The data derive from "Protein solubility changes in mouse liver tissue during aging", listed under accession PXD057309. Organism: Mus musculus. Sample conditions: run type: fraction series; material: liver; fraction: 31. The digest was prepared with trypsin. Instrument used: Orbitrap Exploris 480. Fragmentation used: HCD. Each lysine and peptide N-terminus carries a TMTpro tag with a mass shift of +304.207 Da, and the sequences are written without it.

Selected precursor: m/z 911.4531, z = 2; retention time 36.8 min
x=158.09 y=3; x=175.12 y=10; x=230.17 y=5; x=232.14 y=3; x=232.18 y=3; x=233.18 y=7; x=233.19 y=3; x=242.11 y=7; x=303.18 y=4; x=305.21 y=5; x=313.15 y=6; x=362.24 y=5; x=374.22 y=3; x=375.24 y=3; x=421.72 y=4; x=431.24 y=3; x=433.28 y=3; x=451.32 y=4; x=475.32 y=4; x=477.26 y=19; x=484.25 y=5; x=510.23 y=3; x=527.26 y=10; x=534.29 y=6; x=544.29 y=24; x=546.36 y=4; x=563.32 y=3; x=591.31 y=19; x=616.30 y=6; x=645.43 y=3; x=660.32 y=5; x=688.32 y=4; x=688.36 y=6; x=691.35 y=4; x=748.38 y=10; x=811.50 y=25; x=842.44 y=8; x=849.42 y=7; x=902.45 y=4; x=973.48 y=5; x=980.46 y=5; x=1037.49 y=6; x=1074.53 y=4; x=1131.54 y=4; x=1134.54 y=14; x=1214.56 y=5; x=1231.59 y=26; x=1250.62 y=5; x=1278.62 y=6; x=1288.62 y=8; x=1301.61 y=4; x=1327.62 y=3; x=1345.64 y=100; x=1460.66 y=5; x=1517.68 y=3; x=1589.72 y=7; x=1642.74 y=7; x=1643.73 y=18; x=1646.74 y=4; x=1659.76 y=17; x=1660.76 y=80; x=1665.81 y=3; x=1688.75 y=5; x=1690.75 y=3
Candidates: {"GDGGPPGMTGFP(+15.99)GAAGR": "99%"}
Elemental formula: C71[13C]7H121N21[15N]2O25S
Intensity explained: 61%
From protein: Collagen alpha-2(I) chain (Col1a2, Q01149)
Location: 784-800
Organism: Mus musculus
Measured neutral mass: 1820.892 Da
Peaks accounted for: 158.09: y(1)-NH3, 175.12: y(1), 232.14: y(2), 242.11: internal-P(+15.99)GA, 303.18: y(3), 305.21: tag ion, 313.15: internal-P(+15.99)GAA, 362.24: b(1), 374.22: y(4), 431.24: y(5), 477.26: b(2), 527.26: y(6)-NH3, 534.29: b(3), 544.29: y(6), 563.32: a(4), 591.31: b(4), 616.30: y(13)^2, 688.36: b(5), 691.35: y(7), 748.38: y(8), 842.44: b(7), 849.42: y(9), 902.45: parent-H2O^2, 973.48: b(8), 980.46: y(10), 1037.49: y(11), 1074.53: b(9), 1131.54: b(10), 1134.54: y(12), 1214.56: y(13)-NH3, 1231.59: y(13), 1250.62: a(11), 1278.62: b(11), 1288.62: y(14), 1327.62: y(15)-H2O, 1345.64: y(15), 1460.66: y(16)